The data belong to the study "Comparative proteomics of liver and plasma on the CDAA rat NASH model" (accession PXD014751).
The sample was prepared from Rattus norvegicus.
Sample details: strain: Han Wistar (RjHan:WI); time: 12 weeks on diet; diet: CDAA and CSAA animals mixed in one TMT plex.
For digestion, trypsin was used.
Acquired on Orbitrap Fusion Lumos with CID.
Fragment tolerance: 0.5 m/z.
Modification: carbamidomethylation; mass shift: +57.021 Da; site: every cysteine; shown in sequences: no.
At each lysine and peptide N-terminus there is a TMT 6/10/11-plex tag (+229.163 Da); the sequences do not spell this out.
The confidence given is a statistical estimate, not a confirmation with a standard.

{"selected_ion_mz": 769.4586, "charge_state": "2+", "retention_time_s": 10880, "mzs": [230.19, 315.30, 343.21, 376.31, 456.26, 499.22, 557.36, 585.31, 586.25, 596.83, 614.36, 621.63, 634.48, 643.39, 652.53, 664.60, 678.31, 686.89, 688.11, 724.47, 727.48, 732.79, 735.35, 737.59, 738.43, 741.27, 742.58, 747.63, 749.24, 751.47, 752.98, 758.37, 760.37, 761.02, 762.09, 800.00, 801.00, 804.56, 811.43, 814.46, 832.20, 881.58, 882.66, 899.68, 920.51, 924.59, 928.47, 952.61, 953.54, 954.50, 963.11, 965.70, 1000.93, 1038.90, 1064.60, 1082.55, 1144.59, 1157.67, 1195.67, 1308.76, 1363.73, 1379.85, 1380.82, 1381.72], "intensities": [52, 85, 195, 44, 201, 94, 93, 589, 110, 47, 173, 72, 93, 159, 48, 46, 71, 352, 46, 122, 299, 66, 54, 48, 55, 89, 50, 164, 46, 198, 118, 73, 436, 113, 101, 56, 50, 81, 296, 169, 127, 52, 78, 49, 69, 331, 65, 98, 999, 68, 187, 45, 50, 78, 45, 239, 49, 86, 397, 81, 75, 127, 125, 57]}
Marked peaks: 614.36 -> y6 | 727.48 -> y7 +L | 953.54 -> y9 +PE | 1082.55 -> y10 +E | 1195.67 -> y11 +L | 343.21 -> b1 +L | 456.26 -> b2 +L | 585.31 -> b3 +E | 811.43 -> b5 +PE | 924.59 -> b6 +L | 1363.73 -> b11 | 499.22 -> y5-H2O | 1064.60 -> y10-H2O | 315.30 -> a1 | 557.36 -> a3 | 760.37 -> prec-H2O++ | 586.25 -> b3 13C | 954.50 -> y9 13C
Sequences that fit:
  LLEPELPGTALR [0.99]
PTMs: only the fixed ones
Formula: C67[13C]4H121N16[15N]O20
Monoisotopic mass: 1536.9078 Da
Explained intensity: 54%
Bonds covered: 6 of 11
Taxon: Rattus norvegicus
Specificity: one end was not made by the enzyme